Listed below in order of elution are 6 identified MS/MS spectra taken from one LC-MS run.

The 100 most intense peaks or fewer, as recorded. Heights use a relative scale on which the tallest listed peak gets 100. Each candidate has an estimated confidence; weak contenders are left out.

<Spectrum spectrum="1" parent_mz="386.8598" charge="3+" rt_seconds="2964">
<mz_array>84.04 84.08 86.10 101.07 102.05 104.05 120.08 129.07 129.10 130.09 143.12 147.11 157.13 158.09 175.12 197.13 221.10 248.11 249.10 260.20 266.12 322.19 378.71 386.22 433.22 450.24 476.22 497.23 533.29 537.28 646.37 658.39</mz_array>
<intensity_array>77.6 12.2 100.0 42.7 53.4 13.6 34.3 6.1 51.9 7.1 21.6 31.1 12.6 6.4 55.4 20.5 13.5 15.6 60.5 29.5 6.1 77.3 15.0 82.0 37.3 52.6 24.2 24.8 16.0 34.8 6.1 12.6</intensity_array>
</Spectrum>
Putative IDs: {"QHLNESQFR": "almost certain, 99%"}
Molecular formula: C49H75N17O16 | Explained intensity: 64% | Species: Pseudomonas putida | Precursor neutral mass: 1157.558 Da
Peak identities: {"175.12": "y1", "322.19": "y2", "450.24": "y3", "537.28": "y4", "266.12": "b2", "158.09": "y1-NH3", "433.22": "y3-NH3", "248.11": "b2-H2O", "249.10": "b2-NH3", "476.22": "b4-NH3", "101.07": "a1", "84.04": "Imm-E-H2O", "86.10": "Imm-L/I", "102.05": "Imm-E", "120.08": "Imm-F"}

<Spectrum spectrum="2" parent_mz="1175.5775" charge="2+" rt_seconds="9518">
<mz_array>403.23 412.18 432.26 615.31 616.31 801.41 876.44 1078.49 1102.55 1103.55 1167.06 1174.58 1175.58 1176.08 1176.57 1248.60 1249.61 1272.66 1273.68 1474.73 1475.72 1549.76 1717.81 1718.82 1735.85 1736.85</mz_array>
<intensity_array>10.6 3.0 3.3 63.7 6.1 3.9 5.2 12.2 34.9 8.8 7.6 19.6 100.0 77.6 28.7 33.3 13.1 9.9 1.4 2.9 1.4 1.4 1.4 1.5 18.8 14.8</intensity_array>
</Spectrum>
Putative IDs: {"KGFVQC(cam)GVSDGLPGFSVPDAQGK": "highly likely, 90%"}
Molecular formula: C103H160N28O33S | Explained intensity: 96% | Species: Pseudomonas putida | Precursor neutral mass: 2349.140 Da
Peak identities: {"403.23": "y4", "615.31": "y6", "801.41": "y8", "1102.55": "y11", "1272.66": "y13", "1474.73": "y15", "432.26": "b4", "876.44": "b8", "1078.49": "b10", "1248.60": "b12", "1549.76": "b15", "1735.85": "b17", "1717.81": "b17-H2O", "1167.06": "precursor-NH3²⁺", "1175.58": "precursor²⁺", "412.18": "int(PDAQ)", "616.31": "y6+i", "1103.55": "y11+i", "1176.08": "precursor²⁺+i", "1176.57": "precursor²⁺+2i", "1249.61": "b12+i", "1475.72": "y15+i", "1718.82": "b17-H2O+i", "1736.85": "b17+i"}

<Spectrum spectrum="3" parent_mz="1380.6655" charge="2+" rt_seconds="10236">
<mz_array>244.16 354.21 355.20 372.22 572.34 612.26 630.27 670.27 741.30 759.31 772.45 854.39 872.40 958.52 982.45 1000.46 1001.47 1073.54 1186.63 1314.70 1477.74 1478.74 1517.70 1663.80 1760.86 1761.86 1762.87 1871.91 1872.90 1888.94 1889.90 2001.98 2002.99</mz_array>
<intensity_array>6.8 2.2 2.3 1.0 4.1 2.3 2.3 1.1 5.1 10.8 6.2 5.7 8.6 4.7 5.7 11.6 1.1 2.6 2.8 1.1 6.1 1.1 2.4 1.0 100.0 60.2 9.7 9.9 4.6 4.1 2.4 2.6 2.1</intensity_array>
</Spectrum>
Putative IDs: {"ASLDDQELQPGEYQLDADSLTVQPK": "almost certain, 99%"}
Molecular formula: C118H186N30O46 | Explained intensity: 98% | Species: Pseudomonas putida | Precursor neutral mass: 2759.316 Da
Peak identities: {"244.16": "y2", "372.22": "y3", "572.34": "y5", "772.45": "y7", "958.52": "y9", "1073.54": "y10", "1186.63": "y11", "1314.70": "y12", "1477.74": "y13", "1663.80": "y15", "1760.86": "y16", "1888.94": "y17", "2001.98": "y18", "630.27": "b6", "759.31": "b7", "872.40": "b8", "1000.46": "b9", "354.21": "y3-H2O", "355.20": "y3-NH3", "1871.91": "y17-NH3", "612.26": "b6-H2O", "741.30": "b7-H2O", "854.39": "b8-H2O", "982.45": "b9-H2O", "1001.47": "b9+i", "1478.74": "y13+i", "1761.86": "y16+i", "1762.87": "y16+2i", "1872.90": "y17-NH3+i", "2002.99": "y18+i"}

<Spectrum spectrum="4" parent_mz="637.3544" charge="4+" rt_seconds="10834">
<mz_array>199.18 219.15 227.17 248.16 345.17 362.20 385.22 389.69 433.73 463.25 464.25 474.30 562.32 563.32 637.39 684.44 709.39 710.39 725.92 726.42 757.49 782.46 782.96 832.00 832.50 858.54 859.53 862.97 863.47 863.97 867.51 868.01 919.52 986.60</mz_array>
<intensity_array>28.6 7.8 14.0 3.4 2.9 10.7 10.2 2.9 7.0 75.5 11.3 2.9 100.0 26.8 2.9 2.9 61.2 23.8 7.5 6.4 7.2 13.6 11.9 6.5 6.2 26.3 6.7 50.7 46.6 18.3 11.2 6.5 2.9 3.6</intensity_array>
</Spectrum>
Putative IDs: {"ILTDKIGEKVQLVGDDLFVTNTK": "highly likely, 90%"}
Molecular formula: C114H192N28O37 | Explained intensity: 77% | Species: Pseudomonas putida | Precursor neutral mass: 2545.388 Da
Peak identities: {"248.16": "y2", "362.20": "y3", "463.25": "y4", "562.32": "y5", "709.39": "y6", "227.17": "b2", "684.44": "b6", "862.97": "b16²⁺", "919.52": "b17²⁺", "345.17": "y3-NH3", "199.18": "a2", "464.25": "y4+i", "563.32": "y5+i", "710.39": "y6+i", "863.47": "b16²⁺+i", "863.97": "b16²⁺+2i"}
Looks chimeric with: RLDKNNAAVLLVDHQTGLLSLVR/4 at m/z 637.12, with b3 385.22, y7 757.49, y8 858.54, y9 986.60

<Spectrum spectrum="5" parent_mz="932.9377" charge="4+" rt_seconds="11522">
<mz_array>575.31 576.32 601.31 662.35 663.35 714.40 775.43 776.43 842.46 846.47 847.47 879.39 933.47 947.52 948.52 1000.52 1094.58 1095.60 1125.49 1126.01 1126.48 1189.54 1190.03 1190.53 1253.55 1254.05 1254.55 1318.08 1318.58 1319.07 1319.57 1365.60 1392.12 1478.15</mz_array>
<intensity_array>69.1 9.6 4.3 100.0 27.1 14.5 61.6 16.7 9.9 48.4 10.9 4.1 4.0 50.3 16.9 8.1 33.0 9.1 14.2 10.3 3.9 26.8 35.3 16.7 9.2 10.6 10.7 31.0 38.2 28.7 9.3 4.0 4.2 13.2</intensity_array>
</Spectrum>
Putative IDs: {"MRELALQSANGSNSDDDRASMQQEFTALSGELTR": "highly likely, 90%"}
Molecular formula: C150H246N48O59S2 | Explained intensity: 88% | Species: Pseudomonas putida | Precursor neutral mass: 3727.722 Da
Peak identities: {"575.31": "y5", "662.35": "y6", "775.43": "y7", "846.47": "y8", "947.52": "y9", "1094.58": "y10", "601.31": "b5", "714.40": "b6", "842.46": "b7", "1000.52": "b9", "1125.49": "b21²⁺", "1189.54": "b22²⁺", "1253.55": "b23²⁺", "1318.08": "b24²⁺", "1392.12": "y26-NH3²⁺", "576.32": "y5+i", "663.35": "y6+i", "776.43": "y7+i", "847.47": "y8+i", "948.52": "y9+i", "1095.60": "y10+i", "1254.05": "b23²⁺+i", "1254.55": "b23²⁺+2i", "1318.58": "b24²⁺+i", "1319.07": "b24²⁺+2i", "1319.57": "b24²⁺+3i"}

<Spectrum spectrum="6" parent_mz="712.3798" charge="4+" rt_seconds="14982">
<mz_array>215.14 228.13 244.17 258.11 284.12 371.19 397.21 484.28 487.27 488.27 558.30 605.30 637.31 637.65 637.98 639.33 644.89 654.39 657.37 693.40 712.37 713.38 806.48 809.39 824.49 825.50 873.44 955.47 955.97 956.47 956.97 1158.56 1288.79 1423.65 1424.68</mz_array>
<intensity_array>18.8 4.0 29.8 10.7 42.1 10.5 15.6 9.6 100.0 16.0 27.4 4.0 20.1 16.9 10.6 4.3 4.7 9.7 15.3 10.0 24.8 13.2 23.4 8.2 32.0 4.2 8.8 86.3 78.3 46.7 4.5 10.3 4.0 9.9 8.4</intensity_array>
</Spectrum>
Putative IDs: {"AGELLLGLGIPLEQHFGPMSEVAPGWK": "highly likely, 90%"}
Molecular formula: C132H204N32O36S | Explained intensity: 77% | Species: Pseudomonas putida | Precursor neutral mass: 2845.490 Da
Peak identities: {"487.27": "y4", "558.30": "y5", "657.37": "y6", "873.44": "y8", "1158.56": "y11", "955.47": "y17²⁺", "637.31": "y17³⁺", "258.11": "b3", "371.19": "b4", "484.28": "b5", "654.39": "b7", "824.49": "b9", "1424.68": "y13-H2O", "806.48": "b9-H2O", "228.13": "int(GLG)", "397.21": "int(EVAP)", "605.30": "int(PLEQH)", "488.27": "y4+i", "637.65": "y17³⁺+i", "637.98": "y17³⁺+2i", "825.50": "b9+i", "955.97": "y17²⁺+i", "956.47": "y17²⁺+2i", "956.97": "y17²⁺+3i"}

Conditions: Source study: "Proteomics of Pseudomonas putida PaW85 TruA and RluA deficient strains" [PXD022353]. The sample was prepared from Pseudomonas putida KT2440. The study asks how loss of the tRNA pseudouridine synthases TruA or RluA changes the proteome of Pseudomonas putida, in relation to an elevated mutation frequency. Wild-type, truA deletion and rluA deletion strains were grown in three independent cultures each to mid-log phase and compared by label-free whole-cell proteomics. The sample: strain: PaW85 (KT2440 isogenic); material: whole cells; genotype: wild type; medium: M9 glucose + casamino acids; time: mid-log phase. Protease for the digest: trypsin. These spectra were measured on LTQ Orbitrap XL.